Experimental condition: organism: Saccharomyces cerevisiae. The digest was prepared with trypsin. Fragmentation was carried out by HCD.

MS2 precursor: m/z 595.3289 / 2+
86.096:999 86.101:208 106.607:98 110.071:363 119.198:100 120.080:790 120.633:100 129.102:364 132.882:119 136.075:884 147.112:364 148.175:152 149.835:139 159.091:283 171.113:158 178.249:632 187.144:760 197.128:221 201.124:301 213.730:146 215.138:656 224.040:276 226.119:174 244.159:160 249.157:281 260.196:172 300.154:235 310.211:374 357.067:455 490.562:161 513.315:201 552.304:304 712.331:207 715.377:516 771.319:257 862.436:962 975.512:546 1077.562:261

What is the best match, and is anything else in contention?
LTIFYYEIK (99%)

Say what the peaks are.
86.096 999 Imm-L/I
86.101 208 n/a
106.607 98 n/a
110.071 363 n/a
119.198 100 n/a
120.080 790 Imm-F
120.633 100 n/a
129.102 364 y1-H2O
132.882 119 n/a
136.075 884 Imm-Y
147.112 364 y1
148.175 152 n/a
149.835 139 n/a
159.091 283 n/a
171.113 158 n/a
178.249 632 n/a
187.144 760 a2
197.128 221 b2-H2O
201.124 301 n/a
213.730 146 n/a
215.138 656 b2
224.040 276 n/a
226.119 174 n/a
244.159 160 n/a
249.157 281 n/a
260.196 172 y2
300.154 235 n/a
310.211 374 b3-H2O
357.067 455 n/a
490.562 161 n/a
513.315 201 n/a
552.304 304 y4
712.331 207 n/a
715.377 516 y5
771.319 257 n/a
862.436 962 y6
975.512 546 y7
1077.562 261 n/a